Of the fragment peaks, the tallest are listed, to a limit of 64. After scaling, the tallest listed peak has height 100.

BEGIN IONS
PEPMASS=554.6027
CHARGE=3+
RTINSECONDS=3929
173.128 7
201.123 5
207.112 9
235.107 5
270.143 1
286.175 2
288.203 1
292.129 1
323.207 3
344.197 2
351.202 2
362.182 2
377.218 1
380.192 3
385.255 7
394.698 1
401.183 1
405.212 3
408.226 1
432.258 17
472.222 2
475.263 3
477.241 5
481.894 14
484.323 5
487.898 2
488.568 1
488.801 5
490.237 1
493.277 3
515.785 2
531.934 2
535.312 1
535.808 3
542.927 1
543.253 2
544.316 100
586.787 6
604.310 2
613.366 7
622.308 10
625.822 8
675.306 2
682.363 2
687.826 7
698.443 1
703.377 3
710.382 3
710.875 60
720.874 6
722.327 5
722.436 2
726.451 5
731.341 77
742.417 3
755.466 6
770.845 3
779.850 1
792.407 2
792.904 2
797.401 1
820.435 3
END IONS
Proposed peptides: {"SLSMAAGQFQHDLEK": "very likely"}
Modifications: none | Error: -1.0 ppm | Intensity explained: 26% | Backbone bonds with an ion: 4 of 14 | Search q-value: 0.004 | Neutral mass: 1660.786 Da | Order not shown by the fragments: S1-L2, A6-K15
Labelled peaks:
a2: 173.13
b2: 201.12
b3-H2O: 270.14
b4-H2O: 401.18
b5-H2O: 472.22
y13^3: 487.90
b5: 490.24
y10^2: 586.79
y11^2: 622.31
y12^2: 687.83
y13^2: 731.34

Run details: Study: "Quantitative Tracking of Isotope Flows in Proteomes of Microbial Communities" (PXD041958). The digest was prepared with trypsin. Setup: LTQ Orbitrap Velos, CID.